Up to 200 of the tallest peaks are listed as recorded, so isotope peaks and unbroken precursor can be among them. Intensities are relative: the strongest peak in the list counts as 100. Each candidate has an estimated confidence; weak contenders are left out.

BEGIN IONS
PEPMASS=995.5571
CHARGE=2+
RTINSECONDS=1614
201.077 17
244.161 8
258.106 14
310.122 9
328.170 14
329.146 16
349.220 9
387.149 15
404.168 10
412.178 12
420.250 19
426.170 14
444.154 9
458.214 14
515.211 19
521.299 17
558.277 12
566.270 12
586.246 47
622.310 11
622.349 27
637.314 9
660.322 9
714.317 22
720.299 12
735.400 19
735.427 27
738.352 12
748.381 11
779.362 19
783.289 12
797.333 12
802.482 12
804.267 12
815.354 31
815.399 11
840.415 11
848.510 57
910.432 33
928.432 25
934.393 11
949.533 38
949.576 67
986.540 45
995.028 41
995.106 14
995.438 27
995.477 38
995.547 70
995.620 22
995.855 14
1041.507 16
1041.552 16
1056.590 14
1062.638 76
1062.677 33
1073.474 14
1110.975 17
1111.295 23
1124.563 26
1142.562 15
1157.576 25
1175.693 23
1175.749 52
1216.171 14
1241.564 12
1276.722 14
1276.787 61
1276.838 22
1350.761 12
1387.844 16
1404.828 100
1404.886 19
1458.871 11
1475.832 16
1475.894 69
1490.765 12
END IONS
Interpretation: DAAEQAQTLLTILTTATTK
Chance of being right: 0.90
Formula: C85H148N22O32 | Precursor mass error: +18.4 ppm | Explained intensity: 56% | Backbone bonds with an ion: 13 of 18
Ions assigned:
b3 258.106
internal-AEQ 329.146
b4 387.149
y4 420.250
b5 515.211
y5 521.299
b6 586.246
y6 622.349
b7 714.317
y7 735.427
b8-H2O 797.333
y15++ 802.482
b8 815.354
y8 848.510
b9-H2O 910.432
b9 928.432
y9 949.576
precursor-H2O++ 986.540
precursor++ 995.547
b10 1041.507
y10 1062.638
b11-H2O 1124.563
b11 1142.562
y11 1175.749
y12 1276.787
y13 1404.828
y14-NH3 1458.871
y14 1475.894

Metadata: The peptides come from proteins digested with trypsin. The instrument in this experiment was Q Exactive HF.